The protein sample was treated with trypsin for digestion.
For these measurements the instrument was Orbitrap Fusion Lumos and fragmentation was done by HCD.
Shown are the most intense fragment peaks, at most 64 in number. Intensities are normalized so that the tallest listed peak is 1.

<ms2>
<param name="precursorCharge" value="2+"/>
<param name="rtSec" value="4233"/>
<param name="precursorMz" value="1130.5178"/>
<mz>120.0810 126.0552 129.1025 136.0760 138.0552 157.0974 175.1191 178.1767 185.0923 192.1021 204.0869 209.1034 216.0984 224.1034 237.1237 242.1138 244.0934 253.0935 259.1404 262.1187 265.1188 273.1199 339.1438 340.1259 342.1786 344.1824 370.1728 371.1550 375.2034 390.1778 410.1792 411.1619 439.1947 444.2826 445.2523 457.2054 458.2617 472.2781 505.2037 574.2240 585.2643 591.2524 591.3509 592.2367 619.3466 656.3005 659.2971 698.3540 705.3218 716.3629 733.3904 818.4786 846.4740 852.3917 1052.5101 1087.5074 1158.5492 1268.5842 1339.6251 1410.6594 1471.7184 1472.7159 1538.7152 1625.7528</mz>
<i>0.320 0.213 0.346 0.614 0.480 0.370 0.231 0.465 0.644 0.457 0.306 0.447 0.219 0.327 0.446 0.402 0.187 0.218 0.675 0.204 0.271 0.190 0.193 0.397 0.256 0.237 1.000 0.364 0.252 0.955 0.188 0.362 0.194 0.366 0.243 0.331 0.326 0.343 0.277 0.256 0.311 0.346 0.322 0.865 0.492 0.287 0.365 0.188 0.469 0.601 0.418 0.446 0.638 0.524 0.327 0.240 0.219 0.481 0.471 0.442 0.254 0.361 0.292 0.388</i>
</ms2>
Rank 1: YTPSGQSGAAASESLFISN[Deamidated]HAY as its M+1 isotope, probability 0.90
Mods: deamidation on N19
Formula: C99H143N25O36
Intensity explained: 44%
Protein match: Fructose-bisphosphate aldolase A (Aldoa, P05064)
Location: 343-364
Organism: Mus musculus
Precursor neutral mass: 2259.021 Da (M+1 peak)
Residues whose order the peaks leave open: Y1-T2, P3-Q6, G8-A9, S12-E13, S14-L15, H20-Y22
Annotation:
390.1778  y3
505.2037  y4
592.2367  y5
705.3218  y6
852.3917  y7
1052.5101  y9
1268.5842  y11
1339.6251  y12
1410.6594  y13
1538.7152  y15
1625.7528  y16
265.1188  b2
574.2240  y5-H2O
237.1237  a2
216.0984  internal SGA
224.1034  internal PSG-H2O
242.1138  internal PSG
273.1199  internal SGQ
340.1259  internal SN[Deamidated]H
370.1728  internal PSGQ
411.1619  internal SN[Deamidated]HA
457.2054  internal PSGQS
120.0810  F immonium
136.0760  Y immonium